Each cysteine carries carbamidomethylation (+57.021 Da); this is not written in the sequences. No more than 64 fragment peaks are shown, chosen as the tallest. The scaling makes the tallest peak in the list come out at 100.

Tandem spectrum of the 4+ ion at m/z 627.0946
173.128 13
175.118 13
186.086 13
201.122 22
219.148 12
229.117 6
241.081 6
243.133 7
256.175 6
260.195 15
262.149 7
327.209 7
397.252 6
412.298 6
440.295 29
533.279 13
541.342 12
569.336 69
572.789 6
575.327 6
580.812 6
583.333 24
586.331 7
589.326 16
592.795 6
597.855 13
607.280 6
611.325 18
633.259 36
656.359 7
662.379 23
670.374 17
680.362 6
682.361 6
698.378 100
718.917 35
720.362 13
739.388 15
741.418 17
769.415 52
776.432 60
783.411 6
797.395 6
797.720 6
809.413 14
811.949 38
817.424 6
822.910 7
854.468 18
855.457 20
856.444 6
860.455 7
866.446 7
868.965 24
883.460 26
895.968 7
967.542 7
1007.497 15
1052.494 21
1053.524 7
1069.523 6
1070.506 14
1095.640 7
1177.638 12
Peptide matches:
  VRALEEANADLEVKIRDWHLK	99%
Modified residues: none
Protein's organism: Homo sapiens
Precursor neutral mass: 2504.349 Da
Fragment matches:
173.128 13 ?
175.118 13 ?
186.086 13 internal AN
201.122 22 internal DL-28
219.148 12 ?
229.117 6 internal DL
241.081 6 ?
243.133 7 internal LE
256.175 6 b2
260.195 15 y2
262.149 7 ?
327.209 7 b3
397.252 6 y3
412.298 6 a4
440.295 29 b4
533.279 13 ?
541.342 12 a5
569.336 69 b5
572.789 6 ?
575.327 6 ?
580.812 6 ?
583.333 24 y4
586.331 7 ?
589.326 16 ?
592.795 6 ?
597.855 13 y9^2
607.280 6 ?
611.325 18 ?
633.259 36 ?
656.359 7 ?
662.379 23 y10^2
670.374 17 ?
680.362 6 b6-18
682.361 6 ?
698.378 100 b6
718.917 35 y11^2
720.362 13 ?
739.388 15 ?
741.418 17 a7
769.415 52 b7
776.432 60 y12^2
783.411 6 ?
797.395 6 ?
797.720 6 ?
809.413 14 ?
811.949 38 y13^2
817.424 6 ?
822.910 7 ?
854.468 18 ?
855.457 20 a8
856.444 6 ?
860.455 7 y14-17^2
866.446 7 ?
868.965 24 y14^2
883.460 26 b8
895.968 7 y15-17^2
967.542 7 y7
1007.497 15 ?
1052.494 21 b10-17
1053.524 7 ?
1069.523 6 b10
1070.506 14 ?
1095.640 7 y8
1177.638 12 ?

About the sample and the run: The sample was obtained from Homo sapiens. The sample: material: urine; method: MStern blot, Q Exactive, 75 min gradient, DDA. The peptides result from digestion with trypsin. The peptide ions were fragmented by HCD.